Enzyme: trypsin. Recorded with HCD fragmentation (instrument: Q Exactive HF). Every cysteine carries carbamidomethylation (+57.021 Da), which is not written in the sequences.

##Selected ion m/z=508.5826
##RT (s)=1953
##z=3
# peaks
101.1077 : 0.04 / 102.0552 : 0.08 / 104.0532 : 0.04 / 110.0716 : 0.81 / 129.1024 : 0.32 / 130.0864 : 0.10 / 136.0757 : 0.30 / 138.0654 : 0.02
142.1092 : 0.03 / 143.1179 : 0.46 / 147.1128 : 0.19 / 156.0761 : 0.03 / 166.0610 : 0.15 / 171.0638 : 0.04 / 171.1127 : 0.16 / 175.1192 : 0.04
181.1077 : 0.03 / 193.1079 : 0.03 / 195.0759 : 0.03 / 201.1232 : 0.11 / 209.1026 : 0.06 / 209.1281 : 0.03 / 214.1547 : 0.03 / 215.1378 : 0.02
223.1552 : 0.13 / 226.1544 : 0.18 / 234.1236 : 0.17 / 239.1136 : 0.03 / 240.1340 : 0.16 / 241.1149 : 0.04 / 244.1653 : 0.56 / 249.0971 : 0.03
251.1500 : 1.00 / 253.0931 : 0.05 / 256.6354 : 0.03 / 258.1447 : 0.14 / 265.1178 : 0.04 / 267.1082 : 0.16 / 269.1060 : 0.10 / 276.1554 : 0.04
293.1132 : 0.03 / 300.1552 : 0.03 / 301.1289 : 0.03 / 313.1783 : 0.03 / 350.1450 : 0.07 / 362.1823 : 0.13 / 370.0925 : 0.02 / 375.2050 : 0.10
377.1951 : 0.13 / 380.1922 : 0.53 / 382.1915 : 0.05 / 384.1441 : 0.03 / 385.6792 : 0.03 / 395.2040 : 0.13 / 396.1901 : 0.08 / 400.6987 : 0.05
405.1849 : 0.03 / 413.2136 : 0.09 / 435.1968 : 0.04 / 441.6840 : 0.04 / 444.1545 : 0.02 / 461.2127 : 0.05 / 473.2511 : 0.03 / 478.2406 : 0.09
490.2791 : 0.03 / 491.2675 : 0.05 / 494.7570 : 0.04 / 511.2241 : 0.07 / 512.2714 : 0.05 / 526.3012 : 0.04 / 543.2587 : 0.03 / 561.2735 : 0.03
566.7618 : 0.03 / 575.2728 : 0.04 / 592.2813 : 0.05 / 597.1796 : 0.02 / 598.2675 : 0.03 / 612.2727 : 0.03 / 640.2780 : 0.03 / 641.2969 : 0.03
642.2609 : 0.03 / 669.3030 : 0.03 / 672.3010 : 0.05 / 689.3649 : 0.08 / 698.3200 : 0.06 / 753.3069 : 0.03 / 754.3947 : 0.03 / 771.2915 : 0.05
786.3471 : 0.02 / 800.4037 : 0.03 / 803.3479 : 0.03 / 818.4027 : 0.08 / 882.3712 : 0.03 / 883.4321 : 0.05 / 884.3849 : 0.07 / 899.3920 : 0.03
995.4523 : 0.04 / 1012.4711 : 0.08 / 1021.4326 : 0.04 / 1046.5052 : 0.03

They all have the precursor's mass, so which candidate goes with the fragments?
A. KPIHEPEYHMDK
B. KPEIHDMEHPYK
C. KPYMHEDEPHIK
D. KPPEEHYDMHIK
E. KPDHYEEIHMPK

It is E, KPDHYEEIHMPK. Matched b and y ions by option: 3 for A, 3 for B, 4 for C, 3 for D and 18 for E.

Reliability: 99%
Labelled peaks: 147.1128 (y1 +K); 244.1653 (y2 +P); 375.2050 (y3 +M); 512.2714 (y4 +H); 256.6354 (y4^2); 313.1783 (y5^2 +I); 754.3947 (y6 +E); 883.4321 (y7 +E); 1046.5052 (y8 +Y); 592.2813 (y9^2 +H); 698.3200 (y11^2 +PD); 226.1544 (b2 +KP); 478.2406 (b4 +DH); 641.2969 (b5 +Y); 385.6792 (b6^2 +E); 899.3920 (b7 +E); 1012.4711 (b8 +I); 575.2728 (b9^2 +H); 129.1024 (y1-H2O); 130.0864 (y1-NH3); 209.1281 (b2-NH3); 461.2127 (b4-NH3); 882.3712 (b7-NH3); 441.6840 (b7-NH3^2); 995.4523 (b8-NH3); 566.7618 (b9-NH3^2); 101.1077 (a1); 350.1450 (internal PDH); 362.1823 (internal EIH-H2O); 380.1922 (internal EIH); 382.1915 (internal IHM); 771.2915 (internal PDHYEE); 102.0552 (imm. E); 104.0532 (imm. M); 110.0716 (imm. H); 136.0757 (imm. Y)